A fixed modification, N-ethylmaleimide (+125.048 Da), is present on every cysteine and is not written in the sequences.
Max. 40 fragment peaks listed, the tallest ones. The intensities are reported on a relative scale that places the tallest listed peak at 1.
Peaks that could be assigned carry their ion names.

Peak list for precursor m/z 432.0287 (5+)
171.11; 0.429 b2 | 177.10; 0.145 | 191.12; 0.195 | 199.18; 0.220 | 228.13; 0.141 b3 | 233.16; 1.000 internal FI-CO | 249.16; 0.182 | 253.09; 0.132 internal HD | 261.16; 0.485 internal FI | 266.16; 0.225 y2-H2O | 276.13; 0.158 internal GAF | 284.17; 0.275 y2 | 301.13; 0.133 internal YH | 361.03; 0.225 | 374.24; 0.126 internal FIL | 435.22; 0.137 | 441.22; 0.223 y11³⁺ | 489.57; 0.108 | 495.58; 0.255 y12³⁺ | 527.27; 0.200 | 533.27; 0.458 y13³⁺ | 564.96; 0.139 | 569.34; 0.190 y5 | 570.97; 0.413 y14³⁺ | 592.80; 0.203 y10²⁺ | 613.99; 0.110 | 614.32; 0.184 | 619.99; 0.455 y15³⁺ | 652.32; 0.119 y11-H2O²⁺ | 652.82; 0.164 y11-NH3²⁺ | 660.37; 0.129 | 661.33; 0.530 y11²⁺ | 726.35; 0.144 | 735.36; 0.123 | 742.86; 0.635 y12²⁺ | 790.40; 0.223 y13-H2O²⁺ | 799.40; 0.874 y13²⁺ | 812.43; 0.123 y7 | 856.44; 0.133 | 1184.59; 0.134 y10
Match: AVGAFILYHDKENETAIHK
Confidence: 99%
Close rivals: none close
Chemical formula: C98H150N26O29
Calculated monoisotopic mass: 2155.1062 Da
Error: +0.4 ppm
Explained intensity: 77%
Cleavages seen: 11 of 18
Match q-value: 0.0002
From protein: FI07923p (Karybeta3, Q9VN44)
Species: Drosophila melanogaster
Precursor neutral mass: 2155.107 Da
Order not fixed by the main ion series: A1-V2, D10-E12, N13-E14, T15-I17, H18-K19

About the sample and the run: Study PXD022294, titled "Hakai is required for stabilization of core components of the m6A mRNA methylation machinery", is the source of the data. The sample under study is from Drosophila melanogaster. Conditions of this sample: strain: S2R+; material: cells; genotype: control knockdown (lacZ dsRNA). Protease: trypsin. Acquisition: HCD on Q Exactive Plus.